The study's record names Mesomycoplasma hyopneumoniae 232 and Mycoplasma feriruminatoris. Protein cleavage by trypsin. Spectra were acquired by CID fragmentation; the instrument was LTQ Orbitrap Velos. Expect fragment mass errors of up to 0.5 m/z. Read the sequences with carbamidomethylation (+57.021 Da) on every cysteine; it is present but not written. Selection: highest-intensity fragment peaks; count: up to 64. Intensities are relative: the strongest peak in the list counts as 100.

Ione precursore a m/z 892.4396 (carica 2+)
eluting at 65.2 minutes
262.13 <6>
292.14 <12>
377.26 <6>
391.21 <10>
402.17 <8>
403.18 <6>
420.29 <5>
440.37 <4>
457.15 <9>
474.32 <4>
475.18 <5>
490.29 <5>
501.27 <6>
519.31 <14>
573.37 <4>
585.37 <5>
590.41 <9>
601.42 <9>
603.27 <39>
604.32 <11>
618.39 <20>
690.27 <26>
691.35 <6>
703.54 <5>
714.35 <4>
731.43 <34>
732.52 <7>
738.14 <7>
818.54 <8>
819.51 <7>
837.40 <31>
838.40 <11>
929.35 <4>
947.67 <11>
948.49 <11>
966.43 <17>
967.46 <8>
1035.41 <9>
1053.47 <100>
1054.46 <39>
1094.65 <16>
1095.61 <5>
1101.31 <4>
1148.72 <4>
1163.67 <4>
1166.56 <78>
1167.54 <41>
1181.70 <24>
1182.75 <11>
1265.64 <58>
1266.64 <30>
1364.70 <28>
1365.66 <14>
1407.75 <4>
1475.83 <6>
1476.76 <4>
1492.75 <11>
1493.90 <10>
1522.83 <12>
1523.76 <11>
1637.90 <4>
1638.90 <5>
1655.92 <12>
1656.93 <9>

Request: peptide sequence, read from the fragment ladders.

The precursor at m/z 892.4396 with charge 2+ has a neutral mass of 1782.865 Da.

y ladder (C-terminus first), start = water + proton (19.018):
y2 262.13: +243.11 = a gap that may be D + K/Q, or E + N, or G + W, or R + S (this step gives no order)
y3 377.26: +115.13 = D
y5 603.27: +226.01 = a gap that may be E + P, or L/I + L/I (this step gives no order)
y6 690.27: +87.00 = S
y7 837.40: +147.13 = F
y8 966.43: +129.03 = E
y9 1053.47: +87.04 = S
y10 1166.56: +113.09 = L/I
y11 1265.64: +99.08 = V
y12 1364.70: +99.06 = V
y13 1492.75: +128.05 = K/Q
y14 1655.92: +163.17 = Y
Last y -> MH+ (whole peptide): 127.95 = K/Q

Beginning at a proton (1.007), read the b ions from the N-terminus:
b2 292.14: +291.13 = a gap that may be C(+57.02) + M, or K/Q + Y (this step gives no order)
b3 420.29: +128.15 = K/Q
b4 519.31: +99.02 = V
b5 618.39: +99.08 = V
b6 731.43: +113.04 = L/I
b7 818.54: +87.11 = S
b8 947.67: +129.13 = E
b9 1094.65: +146.98 = F
b10 1181.70: +87.05 = S
b12 1407.75: +226.05 = a gap that may be E + P, or L/I + L/I (this step gives no order)
b13 1522.83: +115.08 = D
Delta mass, final b ion to full peptide (MH+ minus water): 243.03 = a gap that may be D + K/Q, or E + N, or G + W, or R + S (this step gives no order)

Combined: (K/Q)Y(K/Q)VVLSEFS[gap 226.05]D[gap 243.11]. These steps give only the mass of each gap. Any L could be I.

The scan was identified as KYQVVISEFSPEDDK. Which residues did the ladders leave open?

PE weighs 226.095, for the gap of 226.05.
DK weighs 243.122, for the gap of 243.11.
Peptide mass: 1782.868 Da (calculated).

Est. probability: 99%
Interpreted peaks: y9+ at 1053.47, y10+ at 1166.56, y11+ at 1265.64, y10+ isotope at 1167.54, y9+ isotope at 1054.46, y5+ at 603.27, b6+ at 731.43, y7+ at 837.40, y11+ isotope at 1266.64, y12+ at 1364.70, y6+ at 690.27, b10+ at 1181.70, b5+ at 618.39, y8+ at 966.43, b9+ at 1094.65, b4+ at 519.31, y12+ isotope at 1365.66, b2+ at 292.14, y14+ at 1655.92, b13+ at 1522.83, b8+ at 947.67, y5+ isotope at 604.32, b10+ isotope at 1182.75, y7+ isotope at 838.40, b13+ isotope at 1523.76, y13+ at 1492.75, y13+ isotope at 1493.90, y14+ isotope at 1656.93, y9-H2O+ at 1035.41, a5+ at 590.41, b5-NH3+ at 601.42, b7+ at 818.54, y8+ isotope at 967.46, b3-H2O+ at 402.17, b6+ isotope at 732.52, y3+ at 377.26, y2+ at 262.13, b4-H2O+ at 501.27, y13-NH3+ at 1475.83, y6+ isotope at 691.35, b3+ at 420.29, b9+ isotope at 1095.61, y5-H2O+ at 585.37, y14-NH3+ at 1638.90, a6+ at 703.54, b6-NH3+ at 714.35, b8++ at 474.32, y13-NH3+ isotope at 1476.76, b12+ at 1407.75, b10-H2O+ at 1163.67